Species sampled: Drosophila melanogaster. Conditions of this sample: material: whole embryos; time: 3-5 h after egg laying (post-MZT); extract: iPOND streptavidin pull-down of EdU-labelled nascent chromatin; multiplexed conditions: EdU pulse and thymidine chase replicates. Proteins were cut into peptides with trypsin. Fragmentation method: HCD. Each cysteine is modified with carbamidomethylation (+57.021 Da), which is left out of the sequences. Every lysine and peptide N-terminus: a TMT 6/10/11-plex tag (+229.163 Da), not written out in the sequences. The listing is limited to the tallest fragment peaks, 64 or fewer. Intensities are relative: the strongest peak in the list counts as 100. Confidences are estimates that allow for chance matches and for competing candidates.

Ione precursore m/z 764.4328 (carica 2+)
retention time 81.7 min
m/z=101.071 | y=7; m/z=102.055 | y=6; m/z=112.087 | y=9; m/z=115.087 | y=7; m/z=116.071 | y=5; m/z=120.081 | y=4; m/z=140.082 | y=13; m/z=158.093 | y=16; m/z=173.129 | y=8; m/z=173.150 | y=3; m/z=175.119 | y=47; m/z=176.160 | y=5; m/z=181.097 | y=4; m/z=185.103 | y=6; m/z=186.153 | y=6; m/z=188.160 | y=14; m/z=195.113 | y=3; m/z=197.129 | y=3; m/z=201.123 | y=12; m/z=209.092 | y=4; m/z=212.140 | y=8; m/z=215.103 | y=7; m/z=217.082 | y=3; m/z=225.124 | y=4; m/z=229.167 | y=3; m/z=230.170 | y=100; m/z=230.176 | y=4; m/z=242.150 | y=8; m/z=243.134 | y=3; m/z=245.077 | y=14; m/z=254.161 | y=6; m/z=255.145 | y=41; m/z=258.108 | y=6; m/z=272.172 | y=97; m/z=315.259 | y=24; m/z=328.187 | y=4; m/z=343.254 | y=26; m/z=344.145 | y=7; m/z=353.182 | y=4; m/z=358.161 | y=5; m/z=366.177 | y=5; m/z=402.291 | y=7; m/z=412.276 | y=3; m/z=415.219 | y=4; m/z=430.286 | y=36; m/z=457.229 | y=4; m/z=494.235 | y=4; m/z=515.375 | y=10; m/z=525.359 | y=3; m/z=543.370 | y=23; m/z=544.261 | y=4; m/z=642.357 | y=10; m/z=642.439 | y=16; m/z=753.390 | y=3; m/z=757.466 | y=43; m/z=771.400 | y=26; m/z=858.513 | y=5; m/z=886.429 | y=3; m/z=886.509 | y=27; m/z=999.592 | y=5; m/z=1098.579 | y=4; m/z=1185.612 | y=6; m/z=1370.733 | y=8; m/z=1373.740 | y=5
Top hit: LSLVDELQEPR 99%
Mods: only the fixed ones
Explained intensity: 85%
Bond coverage: 9 of 10
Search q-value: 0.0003
Termini: one end was not made by the enzyme
What each peak is: immonium Q (101.07) | immonium E (102.06) | immonium R-NH3 (112.09) | y1-NH3 (158.09) | SL-CO internal (173.13) | y1 (175.12) | SL internal (201.12) | VD internal (215.10) | DE-CO internal (217.08) | EL-H2O internal (225.12) | whole tag (230.17) | LQ internal (242.15) | EL internal (243.13) | DE internal (245.08) | y2-H2O (254.16) | y2-NH3 (255.15) | QE internal (258.11) | y2 (272.17) | a1 (315.26) | LVD internal (328.19) | b1 (343.25) | VDE internal (344.15) | DEL internal (358.16) | a2 (402.29) | b2-H2O (412.28) | SLVD internal (415.22) | b2 (430.29) | LVDE internal (457.23) | a3 (515.38) | b3-H2O (525.36) | b3 (543.37) | y5 (642.36) | b4 (642.44) | y6-H2O (753.39) | b5 (757.47) | y6 (771.40) | a6 (858.51) | y7 (886.43) | b6 (886.51) | b7 (999.59) | y9 (1098.58) | y10 (1185.61)